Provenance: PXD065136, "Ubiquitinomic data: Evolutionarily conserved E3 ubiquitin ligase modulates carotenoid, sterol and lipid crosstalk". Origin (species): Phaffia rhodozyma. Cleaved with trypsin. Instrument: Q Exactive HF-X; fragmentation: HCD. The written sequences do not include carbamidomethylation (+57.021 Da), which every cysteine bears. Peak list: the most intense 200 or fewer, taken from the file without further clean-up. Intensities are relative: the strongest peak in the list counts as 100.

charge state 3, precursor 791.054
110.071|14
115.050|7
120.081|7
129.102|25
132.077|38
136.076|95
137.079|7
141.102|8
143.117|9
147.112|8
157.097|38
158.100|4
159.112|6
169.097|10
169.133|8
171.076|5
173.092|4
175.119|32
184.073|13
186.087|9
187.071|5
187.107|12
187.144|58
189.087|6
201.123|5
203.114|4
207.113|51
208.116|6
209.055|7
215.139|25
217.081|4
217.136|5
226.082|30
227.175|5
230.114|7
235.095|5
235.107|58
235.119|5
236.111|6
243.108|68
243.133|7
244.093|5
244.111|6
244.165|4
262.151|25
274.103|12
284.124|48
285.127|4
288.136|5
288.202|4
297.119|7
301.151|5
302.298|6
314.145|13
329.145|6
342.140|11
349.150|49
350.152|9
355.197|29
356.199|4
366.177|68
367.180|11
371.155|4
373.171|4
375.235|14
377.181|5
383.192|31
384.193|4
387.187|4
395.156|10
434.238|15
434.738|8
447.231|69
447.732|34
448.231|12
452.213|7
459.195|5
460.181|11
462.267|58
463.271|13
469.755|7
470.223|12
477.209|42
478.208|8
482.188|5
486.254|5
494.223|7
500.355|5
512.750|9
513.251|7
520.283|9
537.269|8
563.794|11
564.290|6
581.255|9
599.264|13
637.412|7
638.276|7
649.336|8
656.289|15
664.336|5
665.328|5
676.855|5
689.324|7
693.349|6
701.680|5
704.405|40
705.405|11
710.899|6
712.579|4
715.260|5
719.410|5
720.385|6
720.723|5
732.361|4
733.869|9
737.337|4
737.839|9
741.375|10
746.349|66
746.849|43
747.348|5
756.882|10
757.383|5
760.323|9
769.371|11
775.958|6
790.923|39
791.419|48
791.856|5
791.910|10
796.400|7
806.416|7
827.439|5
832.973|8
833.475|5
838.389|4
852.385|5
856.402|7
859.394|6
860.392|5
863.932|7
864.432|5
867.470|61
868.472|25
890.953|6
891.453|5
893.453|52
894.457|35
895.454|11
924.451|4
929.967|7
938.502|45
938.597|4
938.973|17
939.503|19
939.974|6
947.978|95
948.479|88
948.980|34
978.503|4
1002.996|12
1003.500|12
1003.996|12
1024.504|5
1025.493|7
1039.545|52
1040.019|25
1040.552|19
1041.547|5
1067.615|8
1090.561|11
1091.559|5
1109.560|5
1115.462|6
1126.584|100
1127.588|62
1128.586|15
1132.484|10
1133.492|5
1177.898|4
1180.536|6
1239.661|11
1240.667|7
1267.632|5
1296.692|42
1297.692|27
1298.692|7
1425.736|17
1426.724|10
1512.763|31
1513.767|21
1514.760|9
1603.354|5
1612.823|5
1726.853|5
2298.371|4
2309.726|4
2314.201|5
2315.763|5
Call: YANQPADVSEGISTAYK(gg)SLSR (very strong, 99%)
Chemical formula: C101H159N29O37
Calculated monoisotopic mass: 2370.1452 Da
Share of listed intensity explained: 57%
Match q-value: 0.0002
Protein match: Autophagy-related protein 2 (A0A0F7SNN9)
Position in protein: 1956-1976
Taxon: Phaffia rhodozyma
Ions assigned:
175.119: y1
262.151: y2
375.235: y3
462.267: y4
704.405: y5
867.470: y6
434.238: y6 2+
938.502: y7
469.755: y7 2+
1039.545: y8
520.283: y8 2+
1126.584: y9
563.794: y9 2+
1239.661: y10
1296.692: y11
1425.736: y12
1512.763: y13
756.882: y13 2+
806.416: y14 2+
1726.853: y15
863.932: y15 2+
947.978: y17 2+
235.107: b2
349.150: b3
477.209: b4
760.323: b7
859.394: b8
1132.484: b11
1109.560: y9-NH3
938.973: y17-H2O 2+
1002.996: y18-H2O 2+
459.195: b4-H2O
460.181: b4-NH3
1115.462: b11-NH3
207.113: a2
141.102: int PA-CO
159.112: int VS-CO
169.097: int PA
171.076: int ST-H2O
173.092: int TA
186.087: int AN
187.071: int AD
187.107: int VS
189.087: int ST
201.123: int IS
217.081: int SE
243.108: int NQ
274.103: int SEG
284.124: int PAD
314.145: int ANQ
373.171: int ADVS
383.192: int PADV
387.187: int SEGI
470.223: int PADVS
599.264: int PADVSE
136.076: immonium Y
137.079: immonium Y isotope
208.116: a2 isotope
236.111: b2 isotope
244.111: int NQ isotope
285.127: int PAD isotope
350.152: b3 isotope
384.193: int PADV isotope
434.738: y6 2+ isotope
463.271: y4 isotope
478.208: b4 isotope
705.405: y5 isotope
757.383: y13 2+ isotope
860.392: b8 isotope
864.432: y15 2+ isotope
868.472: y6 isotope
939.503: y7 isotope
948.479: y17 2+ isotope
948.980: y17 2+ 2nd isotope
1003.500: y18-H2O 2+ isotope
1003.996: y18-H2O 2+ 2nd isotope
1040.552: y8 isotope
1041.547: y8 2nd isotope
1127.588: y9 isotope
1128.586: y9 2nd isotope
1133.492: b11 isotope
1240.667: y10 isotope
1297.692: y11 isotope
1298.692: y11 2nd isotope
1513.767: y13 isotope
1514.760: y13 2nd isotope